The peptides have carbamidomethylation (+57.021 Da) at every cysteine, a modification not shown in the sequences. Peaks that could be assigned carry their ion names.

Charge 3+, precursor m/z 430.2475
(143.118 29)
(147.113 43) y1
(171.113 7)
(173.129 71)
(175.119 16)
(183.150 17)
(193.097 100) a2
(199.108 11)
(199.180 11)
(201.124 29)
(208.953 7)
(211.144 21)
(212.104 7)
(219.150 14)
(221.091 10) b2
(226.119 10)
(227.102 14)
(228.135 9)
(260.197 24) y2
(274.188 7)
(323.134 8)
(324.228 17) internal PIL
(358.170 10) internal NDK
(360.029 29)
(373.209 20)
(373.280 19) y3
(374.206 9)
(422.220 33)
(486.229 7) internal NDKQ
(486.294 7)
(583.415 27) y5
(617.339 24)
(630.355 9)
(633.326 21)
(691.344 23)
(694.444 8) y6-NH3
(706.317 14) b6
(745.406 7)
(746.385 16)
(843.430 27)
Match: GYNDKQPILLK (99%)
Mods: none
Monoisotopic mass: 1287.7187 Da
Explained intensity: 35%
Backbone bonds with an ion: 5 of 10
Protein match: Insulin-degrading enzyme (Ide, P35559)
Residues: 633-643
Organism: Rattus norvegicus
Measured neutral mass: 1287.721 Da
Apparently also in the isolation window: GGIM(+15.99)LPEK, 2+, precursor 430.73. Ions: 228.135 b3, 373.209 y3, 486.294 y4, 633.326 y5

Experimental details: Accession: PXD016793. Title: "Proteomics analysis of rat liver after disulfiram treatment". Taxonomy: Rattus norvegicus. Sample conditions: strain: Sprague-Dawley; material: liver; treatment: none (standard diet alone); dose: 0 mg/kg body weight; medium: standard diet; time: 12 weeks. Protein digestion was performed with trypsin. The fragmentation method was HCD, and the measurements were made on Q Exactive.